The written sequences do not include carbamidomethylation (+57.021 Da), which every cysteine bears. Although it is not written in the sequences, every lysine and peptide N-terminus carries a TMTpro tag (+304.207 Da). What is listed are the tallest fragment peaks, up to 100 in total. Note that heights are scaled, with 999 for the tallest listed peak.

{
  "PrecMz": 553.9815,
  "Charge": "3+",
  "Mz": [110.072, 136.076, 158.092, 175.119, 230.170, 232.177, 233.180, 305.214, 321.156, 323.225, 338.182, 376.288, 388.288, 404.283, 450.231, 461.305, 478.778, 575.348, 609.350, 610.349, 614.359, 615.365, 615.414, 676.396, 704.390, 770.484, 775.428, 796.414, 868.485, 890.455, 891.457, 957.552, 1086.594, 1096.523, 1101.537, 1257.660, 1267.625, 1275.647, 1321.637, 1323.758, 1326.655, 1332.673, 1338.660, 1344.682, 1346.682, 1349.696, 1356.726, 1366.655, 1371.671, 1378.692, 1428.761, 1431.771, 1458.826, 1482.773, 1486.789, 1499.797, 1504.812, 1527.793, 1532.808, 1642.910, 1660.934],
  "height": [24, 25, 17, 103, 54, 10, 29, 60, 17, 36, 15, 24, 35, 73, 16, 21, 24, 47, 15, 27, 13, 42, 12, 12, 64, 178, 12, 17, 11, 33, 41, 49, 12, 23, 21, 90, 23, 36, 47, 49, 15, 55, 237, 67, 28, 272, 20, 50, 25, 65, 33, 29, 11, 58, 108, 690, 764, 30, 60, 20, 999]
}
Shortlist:
#1 VGNEADKYR | probable, 90%
Modified residues: only the fixed ones; Calculated mass: 1658.9237 Da; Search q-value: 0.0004; Protein match: Fibrinogen gamma chain (FGG, A0A9F3QUW8); Protein positions: 288-296; Protein's organism: Python bivittatus
Labelled peaks:
  136.08 imm. Y
  158.09 y1-NH3
  175.12 y1
  305.21 cleaved tag
  321.16 y2-NH3
  338.18 y2
  376.29 a1
  404.28 b1
  461.31 b2
  478.78 y5++
  575.35 b3
  676.40 a4
  704.39 b4
  770.48 y3
  775.43 b5
  868.49 y4-NH3
  890.46 b6

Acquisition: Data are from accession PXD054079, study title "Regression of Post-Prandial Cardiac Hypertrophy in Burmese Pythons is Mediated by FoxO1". Sample source (organism): Python bivittatus. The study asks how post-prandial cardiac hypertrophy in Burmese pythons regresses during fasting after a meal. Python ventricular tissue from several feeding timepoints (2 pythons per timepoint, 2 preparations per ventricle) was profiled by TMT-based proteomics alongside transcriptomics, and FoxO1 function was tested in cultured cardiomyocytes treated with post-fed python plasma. Sample details: material: heart ventricle tissue; mixed: pooled feeding timepoints (TMT multiplex). Proteins were cut into peptides with trypsin. Recorded on Q Exactive HF-X. Charge deconvolution was applied to those fragments whose charge was readable.